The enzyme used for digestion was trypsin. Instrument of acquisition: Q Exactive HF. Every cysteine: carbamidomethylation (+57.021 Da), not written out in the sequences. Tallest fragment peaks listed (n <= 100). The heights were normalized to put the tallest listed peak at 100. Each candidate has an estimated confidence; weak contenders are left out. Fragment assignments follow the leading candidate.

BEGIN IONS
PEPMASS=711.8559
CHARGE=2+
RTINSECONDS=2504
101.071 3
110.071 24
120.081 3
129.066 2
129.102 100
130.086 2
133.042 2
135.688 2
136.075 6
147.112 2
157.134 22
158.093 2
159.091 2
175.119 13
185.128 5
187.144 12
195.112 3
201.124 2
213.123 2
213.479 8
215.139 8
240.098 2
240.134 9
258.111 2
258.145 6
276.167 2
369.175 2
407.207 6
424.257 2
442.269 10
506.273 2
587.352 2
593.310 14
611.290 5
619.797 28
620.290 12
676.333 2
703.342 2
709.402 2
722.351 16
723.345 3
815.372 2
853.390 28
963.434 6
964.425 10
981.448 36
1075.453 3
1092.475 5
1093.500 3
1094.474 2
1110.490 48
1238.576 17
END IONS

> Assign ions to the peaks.
mz,ion
101.071,Imm-Q
157.134,a2
158.093,y1-NH3
175.119,y1
185.128,b2
240.134,internal-KE-H2O
258.145,internal-KE
276.167,y2
407.207,y3
424.257,b4-H2O
442.269,b4
506.273,y4
593.310,y5
619.797,y10++
676.333,y11++
703.342,precursor-NH3++
722.351,y6
853.390,y7
963.434,y8-H2O
964.425,y8-NH3
981.448,y8
1092.475,y9-H2O
1110.490,y9
1238.576,y10

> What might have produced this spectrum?
#1 AIKEQMESVMTR, 99%

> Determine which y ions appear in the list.
y1, y2, y3, y4, y5, y6, y7, y8, y9, y10 and y11.

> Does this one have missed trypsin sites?
missed=1; after K3.

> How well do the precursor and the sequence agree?
Referenced to the computed m/z of 711.8576, the error is -2.4 ppm.